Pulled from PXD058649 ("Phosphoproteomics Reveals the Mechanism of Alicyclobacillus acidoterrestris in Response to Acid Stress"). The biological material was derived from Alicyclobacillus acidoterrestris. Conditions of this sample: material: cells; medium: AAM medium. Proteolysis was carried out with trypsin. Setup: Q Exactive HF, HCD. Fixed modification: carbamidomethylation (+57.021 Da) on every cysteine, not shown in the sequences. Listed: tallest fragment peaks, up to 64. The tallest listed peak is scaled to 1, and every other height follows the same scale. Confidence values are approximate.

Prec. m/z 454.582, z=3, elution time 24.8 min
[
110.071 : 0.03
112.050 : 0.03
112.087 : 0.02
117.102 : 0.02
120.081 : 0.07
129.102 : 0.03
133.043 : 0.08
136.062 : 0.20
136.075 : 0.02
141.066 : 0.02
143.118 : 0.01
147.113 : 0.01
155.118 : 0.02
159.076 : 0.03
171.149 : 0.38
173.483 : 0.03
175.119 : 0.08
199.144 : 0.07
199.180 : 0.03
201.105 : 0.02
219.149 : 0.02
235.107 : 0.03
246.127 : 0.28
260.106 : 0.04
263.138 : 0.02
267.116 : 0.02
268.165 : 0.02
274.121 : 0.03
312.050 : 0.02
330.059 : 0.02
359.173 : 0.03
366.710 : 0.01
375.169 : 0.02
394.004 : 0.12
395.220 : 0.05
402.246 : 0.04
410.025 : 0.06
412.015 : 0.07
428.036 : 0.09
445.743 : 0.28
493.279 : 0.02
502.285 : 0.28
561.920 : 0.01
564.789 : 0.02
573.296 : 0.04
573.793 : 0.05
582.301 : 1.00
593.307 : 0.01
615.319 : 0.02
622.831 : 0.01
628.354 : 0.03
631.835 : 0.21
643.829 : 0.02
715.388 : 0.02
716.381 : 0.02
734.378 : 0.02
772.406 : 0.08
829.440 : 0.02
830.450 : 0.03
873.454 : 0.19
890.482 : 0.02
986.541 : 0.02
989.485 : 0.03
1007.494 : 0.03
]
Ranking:
- VVCITGSSRGIGR | almost certain, 99%
Formula: C55H100N20O18S | Monoisotopic mass: 1360.7245 Da | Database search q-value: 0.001 | Protein's organism: Alicyclobacillus acidoterrestris | Residues whose order the peaks leave open: S7-R9, G10-G12
What each peak is:
582.301	y11++
171.149	a2
445.743	y9++
502.285	y10++
246.127	int. CI-CO
631.835	y12++
873.454	y9-NH3
133.043	Imm-C(cam)
772.406	y8-NH3
175.119	y1
199.144	b2
395.220	y8++
573.793	y11-NH3++
402.246	y4
260.106	int. VC
274.121	int. CI
359.173	b3
159.076	int. TG
628.354	y6-NH3
890.482	y9
986.541	y10-NH3
141.066	int. TG-H2O
375.169	int. CIT
715.388	y7-NH3
493.279	y10-H2O++
112.087	Imm-R-NH3
366.710	y7++
622.831	y12-H2O++